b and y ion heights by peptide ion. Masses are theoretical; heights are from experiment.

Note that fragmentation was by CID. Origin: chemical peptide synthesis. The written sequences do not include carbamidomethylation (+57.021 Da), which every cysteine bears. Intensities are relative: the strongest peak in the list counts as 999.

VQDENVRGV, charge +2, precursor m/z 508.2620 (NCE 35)
175.108 14 y2
228.134 270 b2
331.209 192 y3
343.161 79 b3
394.698 6 y7 2+
421.212 90 b7 2+
430.277 63 y4
449.723 205 b8 2+
458.728 287 y8 2+
472.204 46 b4
544.320 86 y5
586.247 24 b5
673.363 112 y6
685.315 63 b6
788.390 999 y7
841.416 28 b7
898.438 11 b8
916.448 17 y8

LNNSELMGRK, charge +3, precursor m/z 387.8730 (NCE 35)
147.113 9 y1
180.621 3 y3 2+
228.134 112 b2
246.142 16 y4 2+
302.684 126 y5 2+
303.214 126 y2
342.177 16 b3
360.235 42 y3
367.205 43 y6 2+
410.721 114 y7 2+
467.742 999 y8 2+
491.276 35 y4
508.253 37 b9 2+
524.764 950 y9 2+
558.252 26 b5
604.360 11 y5
671.336 13 b6
733.403 2 y6
802.376 1 b7
820.435 2 y7
859.398 1 b8

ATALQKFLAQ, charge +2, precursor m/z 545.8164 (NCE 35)
173.092 48 b2
218.114 436 y2
244.129 87 b3
303.684 1 y5 2+
307.187 1 b6 2+
331.198 76 y3
357.213 260 b4
367.713 30 y6 2+
424.255 123 y7 2+
437.263 22 b8 2+
459.774 332 y8 2+
472.782 94 b9 2+
478.266 160 y4
485.272 242 b5
510.298 85 y9 2+
606.361 543 y5
613.367 114 b6
734.420 887 y6
760.435 164 b7
847.504 255 y7
873.519 969 b8
918.541 239 y8
944.556 999 b9
1019.588 1 y9

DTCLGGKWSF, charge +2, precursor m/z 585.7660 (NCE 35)
166.086 47 y1
217.082 28 b2
253.118 184 y2
312.661 6 y5 2+
341.171 12 y6 2+
377.113 224 b3
439.198 170 y3
459.711 36 b8 2+
477.729 435 y8 2+
490.197 304 b4
503.227 340 b9 2+
528.253 138 y9 2+
547.218 225 b5
567.293 425 y4
604.240 80 b6
624.314 250 y5
681.336 999 y6
732.334 198 b7
794.420 321 y7
918.414 388 b8
954.450 100 y8
1005.446 603 b9
1055.498 1 y9

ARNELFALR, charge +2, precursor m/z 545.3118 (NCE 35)
175.119 416 y1
228.146 175 b2
236.119 4 b4 2+
288.203 105 y2
310.200 3 y5 2+
342.188 184 b3
359.240 270 y3
366.195 27 b6 2+
401.714 57 b7 2+
431.743 12 y7 2+
458.256 12 b8 2+
471.231 578 b4
506.309 592 y4
509.793 126 y8 2+
584.315 235 b5
619.393 978 y5
731.383 382 b6
748.435 313 y6
802.421 766 b7
862.478 999 y7
915.505 945 b8

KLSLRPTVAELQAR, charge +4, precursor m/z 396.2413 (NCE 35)
121.597 1 b2 2+
165.113 1 b3 2+
175.119 1 y1
221.655 1 b4 2+
232.490 1 b6 3+
266.173 15 b7 3+
299.196 3 b8 3+
299.705 31 b5 2+
344.193 24 y6 2+
374.215 999 y3
380.888 5 y10 3+
393.727 1 y7 2+
398.756 14 b7 2+
418.582 2 y11 3+
442.302 3 b4
448.290 10 b8 2+
487.299 288 y4
492.777 4 y9 2+
548.330 823 b10 2+
570.828 1 y10 2+
598.404 63 b5
604.872 412 b11 2+
616.341 71 y5
627.370 4 y11 2+
668.901 13 b12 2+
687.378 5 y6
695.456 2 b6
704.420 2 b13 2+
727.428 1 y13 2+
786.447 1 y7
796.504 1 b7
895.572 1 b8
966.609 1 b9
984.547 1 y9
1095.652 1 b10

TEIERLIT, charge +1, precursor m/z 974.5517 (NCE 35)
344.182 31 b3
346.234 2 y3
473.224 38 b4
502.335 311 y4
629.325 504 b5
631.377 33 y5
742.409 363 b6
744.461 892 y6
855.493 999 b7
873.504 357 y7